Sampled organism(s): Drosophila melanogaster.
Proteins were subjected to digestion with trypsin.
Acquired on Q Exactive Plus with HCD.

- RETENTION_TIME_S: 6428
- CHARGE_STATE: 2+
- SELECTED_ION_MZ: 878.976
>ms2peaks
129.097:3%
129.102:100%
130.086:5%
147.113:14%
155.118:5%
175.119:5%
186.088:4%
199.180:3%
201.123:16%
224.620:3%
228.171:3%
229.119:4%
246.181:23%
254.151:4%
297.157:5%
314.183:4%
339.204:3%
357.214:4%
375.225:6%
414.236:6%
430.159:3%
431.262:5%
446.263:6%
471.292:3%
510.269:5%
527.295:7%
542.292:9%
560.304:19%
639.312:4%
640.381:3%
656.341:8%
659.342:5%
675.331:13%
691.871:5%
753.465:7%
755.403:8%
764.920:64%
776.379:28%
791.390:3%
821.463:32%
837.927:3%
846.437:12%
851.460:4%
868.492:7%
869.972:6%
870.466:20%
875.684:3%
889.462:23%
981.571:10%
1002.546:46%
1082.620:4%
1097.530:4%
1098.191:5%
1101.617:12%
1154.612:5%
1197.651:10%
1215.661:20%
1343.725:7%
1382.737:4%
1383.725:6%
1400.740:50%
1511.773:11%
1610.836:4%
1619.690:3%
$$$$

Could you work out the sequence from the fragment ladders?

The precursor ion at m/z 878.976 carries charge 2+, so its neutral mass is 1755.937 Da.

y series (read from the C-terminus; start 19.018, water plus a proton):
y1 147.113: +128.095 = K
y2 246.181: +99.068 = V
y3 375.225: +129.044 = E
y4 446.263: +71.038 = A
y5 560.304: +114.041 = N
y6 675.331: +115.027 = D
y7 776.379: +101.048 = T
y8 889.462: +113.083 = L/I
y9 1002.546: +113.084 = L/I
y10 1101.617: +99.071 = V
y11 1215.661: +114.044 = N
y12 1343.725: +128.064 = Q
y13 1400.740: +57.015 = G
Whole peptide (MH+) minus the last y ion: 356.20 = an unread stretch

b ladder, read from the N-terminal end, beginning with a proton (1.007):
b2 229.119: +228.112 = a gap that could be D + L/I, or E + V, or M + P
b3 357.214: +128.095 = K
b4 414.236: +57.022 = G
b5 542.292: +128.056 = Q
b6 656.341: +114.049 = N
b7 755.403: +99.062 = V
b8 868.492: +113.089 = L/I
b9 981.571: +113.079 = L/I
b10 1082.620: +101.049 = T
b11 1197.651: +115.031 = D
b13 1382.737: +185.086 = a gap that could be A + N, or G + Q
b14 1511.773: +129.036 = E
b15 1610.836: +99.063 = V
What is left from the last b ion to MH+ less water: 128.10 = K

From these steps alone: <228.112>KGQNVLLTDNAEVK. Each L may be isoleucine.

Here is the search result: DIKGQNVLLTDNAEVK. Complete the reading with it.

- DI: calculated 228.111, observed 228.112
Its calculated mass is 1755.937 Da, and the precursor gives 1755.937.

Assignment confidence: 0.99
Matched peaks:
- 129.102: y1-H2O
- 130.086: y1-NH3
- 147.113: y1
- 186.088: int(GQ)
- 201.123: a2
- 228.171: y2-H2O
- 229.119: b2
- 246.181: y2
- 314.183: int(KGQ)
- 339.204: b3-H2O
- 357.214: b3
- 375.225: y3
- 414.236: b4
- 430.159: int(DNAE)
- 446.263: y4
- 542.292: b5
- 560.304: y5
- 639.312: b6-NH3
- 656.341: b6
- 675.331: y6
- 691.871: b13^2+
- 755.403: b7
- 764.920: y14^2+
- 776.379: y7
- 821.463: y15^2+
- 851.460: b8-NH3
- 868.492: b8
- 869.972: precursor-H2O^2+
- 870.466: precursor-NH3^2+
- 889.462: y8
- 981.571: b9
- 1002.546: y9
- 1082.620: b10
- 1101.617: y10
- 1197.651: b11
- 1215.661: y11
- 1343.725: y12
- 1382.737: b13
- 1383.725: y13-NH3
- 1400.740: y13
- 1511.773: b14
- 1610.836: b15